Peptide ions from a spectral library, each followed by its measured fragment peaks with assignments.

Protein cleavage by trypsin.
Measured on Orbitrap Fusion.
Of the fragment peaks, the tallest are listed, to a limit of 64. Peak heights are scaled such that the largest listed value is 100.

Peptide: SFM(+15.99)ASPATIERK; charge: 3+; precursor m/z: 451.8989
(120.080, 21) imm. F; (129.102, 53) y1-H2O; (130.086, 7) y1-NH3;
(136.075, 9); (143.117, 78); (147.112, 12) y1;
(155.081, 6); (157.133, 20); (162.091, 5);
(169.133, 10); (171.112, 15); (173.128, 9);
(175.118, 5); (183.113, 5); (185.129, 5);
(187.144, 5); (191.085, 9); (197.128, 9);
(199.180, 9); (201.123, 10); (207.112, 96) a2;
(214.086, 6); (219.079, 28); (235.108, 9) b2;
(242.186, 6); (303.212, 6) y2; (306.111, 9) internal-M(+15.99)AS;
(361.245, 5); (398.730, 11); (407.743, 39) y7++;
(432.257, 15) y3; (442.251, 5) y8-H2O++; (442.749, 6) y8-NH3++;
(457.156, 5); (476.270, 11); (486.777, 12) y9++;
(504.826, 24); (518.288, 8); (528.298, 11) y10-CH4SO++;
(545.340, 17) y4; (551.291, 5) y10-H2O++; (560.295, 22) y10++;
(589.335, 5); (605.314, 16); (646.387, 30) y5;
(665.370, 6); (675.376, 18); (686.382, 7);
(699.435, 6); (701.353, 5); (702.373, 7);
(704.382, 8); (716.347, 17); (717.413, 13);
(718.389, 9); (719.361, 16); (732.373, 9);
(734.356, 100); (796.466, 6) y7-H2O; (805.427, 7);
(812.523, 13); (814.478, 50) y7; (901.507, 13) y8;
(972.546, 6) y9
How sure: 99%

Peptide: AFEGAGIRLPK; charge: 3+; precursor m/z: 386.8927
(120.081, 100) imm. F; (128.071, 38); (129.066, 3) internal-GA;
(129.102, 8) y1-H2O; (143.118, 7); (147.113, 7) y1;
(157.134, 9); (169.061, 5) internal-EG-H2O; (175.119, 7);
(187.072, 7) internal-EG; (191.118, 64) a2; (192.999, 11);
(219.113, 11) b2; (221.128, 12); (226.155, 7) y2-H2O;
(229.118, 3); (239.103, 4); (242.666, 4);
(244.165, 18) y2; (249.123, 17) internal-FE-CO; (257.113, 3);
(274.188, 4); (277.118, 6) internal-FE; (283.655, 4);
(288.202, 3); (297.120, 4); (299.208, 4);
(303.214, 4); (342.232, 7) y6++; (377.751, 9) y7++;
(379.235, 4); (385.256, 6); (402.282, 14);
(406.261, 35) y8++; (452.771, 7); (455.271, 4);
(461.777, 44) y9-H2O++; (470.782, 23) y9++; (475.276, 4);
(475.778, 5); (484.323, 18); (496.321, 3) y4-NH3;
(503.295, 6); (513.350, 12) y4; (515.366, 10);
(544.316, 5) y10++; (566.304, 18); (568.355, 5);
(584.312, 3); (626.418, 5); (643.424, 5);
(651.393, 8); (666.431, 3) y6-NH3; (669.405, 4);
(679.387, 13); (683.451, 28) y6; (697.395, 5);
(740.439, 5); (754.491, 9) y7; (757.466, 9);
(794.455, 6); (811.511, 25) y8; (812.492, 4);
(940.554, 3) y9
How sure: 99%

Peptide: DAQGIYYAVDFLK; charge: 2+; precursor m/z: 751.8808
(129.102, 29) y1-H2O; (130.086, 11) y1-NH3; (136.075, 44) imm. Y;
(141.066, 12); (147.112, 18) y1; (157.133, 9);
(159.076, 20) a2; (166.585, 8); (171.112, 8) internal-GI;
(175.119, 8); (183.113, 8); (183.149, 8);
(186.087, 16) internal-QG; (187.071, 25) b2; (187.107, 12);
(197.128, 10); (199.180, 11); (201.123, 11);
(204.098, 7); (215.139, 30); (219.150, 9);
(233.166, 12); (235.107, 8) internal-YA; (246.640, 8);
(260.197, 10) y2; (270.633, 8); (285.119, 15);
(286.140, 8) internal-AVD; (299.172, 11) internal-QGI; (315.133, 14) b3;
(316.699, 7); (372.151, 60) b4; (383.189, 9);
(407.269, 13) y3; (457.242, 11) a5; (473.758, 8);
(485.238, 8) b5; (509.263, 8); (522.292, 15) y4;
(541.292, 9); (557.393, 7); (559.307, 17);
(581.207, 10); (621.366, 10) y5; (629.317, 8);
(632.309, 8); (688.356, 11); (689.378, 12);
(692.399, 28) y6; (704.364, 8); (746.394, 9);
(817.414, 13); (832.398, 11); (855.464, 38) y7;
(858.451, 20); (860.465, 10); (875.432, 11);
(972.539, 16); (988.471, 23); (997.472, 12);
(1018.524, 100) y8; (1131.621, 14) y9; (1184.502, 10);
(1188.627, 30) y10
How sure: 99%